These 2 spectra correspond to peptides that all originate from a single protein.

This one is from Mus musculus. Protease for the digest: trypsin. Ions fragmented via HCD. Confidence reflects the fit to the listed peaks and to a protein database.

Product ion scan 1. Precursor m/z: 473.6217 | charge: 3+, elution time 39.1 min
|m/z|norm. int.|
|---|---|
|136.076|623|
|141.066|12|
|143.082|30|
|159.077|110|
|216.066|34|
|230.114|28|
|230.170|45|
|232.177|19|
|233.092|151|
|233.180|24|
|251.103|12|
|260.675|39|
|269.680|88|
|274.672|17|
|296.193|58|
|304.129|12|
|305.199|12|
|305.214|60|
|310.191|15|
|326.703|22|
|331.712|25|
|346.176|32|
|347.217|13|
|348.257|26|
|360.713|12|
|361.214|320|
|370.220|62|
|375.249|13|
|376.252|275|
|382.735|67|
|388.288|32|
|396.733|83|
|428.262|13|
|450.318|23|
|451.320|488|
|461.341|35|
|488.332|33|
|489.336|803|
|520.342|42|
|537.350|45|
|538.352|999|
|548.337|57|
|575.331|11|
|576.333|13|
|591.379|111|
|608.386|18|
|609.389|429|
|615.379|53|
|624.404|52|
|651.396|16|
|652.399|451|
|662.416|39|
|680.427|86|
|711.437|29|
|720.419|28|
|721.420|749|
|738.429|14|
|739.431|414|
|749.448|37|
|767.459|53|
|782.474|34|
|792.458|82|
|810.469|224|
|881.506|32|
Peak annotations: 538.352 is y2; 489.336 is b2; 721.420 is b4-H2O; 136.076 is immonium Y; 451.320 is y1; 652.399 is b3; 609.389 is y3; 739.431 is b4; 376.252 is b1; 810.469 is b5; 233.092 is internal YS-H2O; 591.379 is y3-H2O; 159.077 is internal SA; 269.680 is y2^2; 680.427 is y4; 792.458 is b5-H2O; 305.214 is intact tag; 296.193 is y3-H2O^2; 767.459 is y5; 624.404 is a3; 520.342 is y2-H2O; 260.675 is y2-H2O^2; 662.416 is y4-H2O; 749.448 is y5-H2O; 461.341 is a2; 782.474 is a5; 881.506 is b6; 143.082 is internal AA; 711.437 is a4; 230.114 is internal SAA; 348.257 is a1; 331.712 is y4-H2O^2; 141.066 is internal SA-H2O; 251.103 is internal YS; 305.199 is y3^2
Interpretation: (+304.21)-ALYSAASK(+304.21) (confidence 99%)

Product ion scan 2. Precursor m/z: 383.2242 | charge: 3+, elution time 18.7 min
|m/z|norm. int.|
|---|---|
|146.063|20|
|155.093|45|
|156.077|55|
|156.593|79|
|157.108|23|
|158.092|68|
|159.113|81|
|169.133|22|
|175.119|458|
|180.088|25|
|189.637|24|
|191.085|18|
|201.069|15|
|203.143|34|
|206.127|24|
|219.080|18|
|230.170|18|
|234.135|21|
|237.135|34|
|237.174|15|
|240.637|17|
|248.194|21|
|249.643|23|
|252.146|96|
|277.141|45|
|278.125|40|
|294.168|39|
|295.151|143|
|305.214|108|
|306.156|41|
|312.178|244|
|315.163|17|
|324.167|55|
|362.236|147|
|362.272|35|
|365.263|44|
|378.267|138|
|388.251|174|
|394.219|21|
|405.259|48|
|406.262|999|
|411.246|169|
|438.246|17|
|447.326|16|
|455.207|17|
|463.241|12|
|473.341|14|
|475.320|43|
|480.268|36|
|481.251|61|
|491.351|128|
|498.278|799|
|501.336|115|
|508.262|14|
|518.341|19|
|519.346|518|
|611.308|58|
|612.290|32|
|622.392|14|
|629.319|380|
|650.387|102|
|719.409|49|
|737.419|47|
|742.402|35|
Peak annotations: 406.262 is b1; 498.278 is y4; 519.346 is b2; 175.119 is y1; 629.319 is y5; 312.178 is y2; 411.246 is y3; 295.151 is y2-NH3; 378.267 is a1; 491.351 is a2; 501.336 is b2-H2O; 305.214 is intact tag; 650.387 is b3; 156.593 is y2^2; 158.092 is y1-NH3; 481.251 is y4-NH3; 611.308 is y5-H2O; 324.167 is internal SVH; 719.409 is b4-H2O; 737.419 is b4; 306.156 is y5-H2O^2; 294.168 is y2-H2O; 480.268 is y4-H2O; 742.402 is y6; 237.135 is internal VH; 612.290 is y5-NH3; 206.127 is y3^2; 157.108 is y1-H2O; 249.643 is y4^2; 394.219 is y3-NH3; 219.080 is internal MS; 191.085 is internal MS-CO; 315.163 is y5^2; 455.207 is internal MSVH; 240.637 is y4-H2O^2; 201.069 is internal MS-H2O; 622.392 is a3
Interpretation: (+304.21)-TIMSVHR (confidence 99%)

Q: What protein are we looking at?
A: ATP synthase peripheral stalk subunit OSCP, mitochondrial (Atp5po, Q9DB20).

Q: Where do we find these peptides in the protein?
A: ALYSAASK (44-51), TIMSVHR (130-136).

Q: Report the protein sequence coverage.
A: They cover 15 of 213 residues (7%).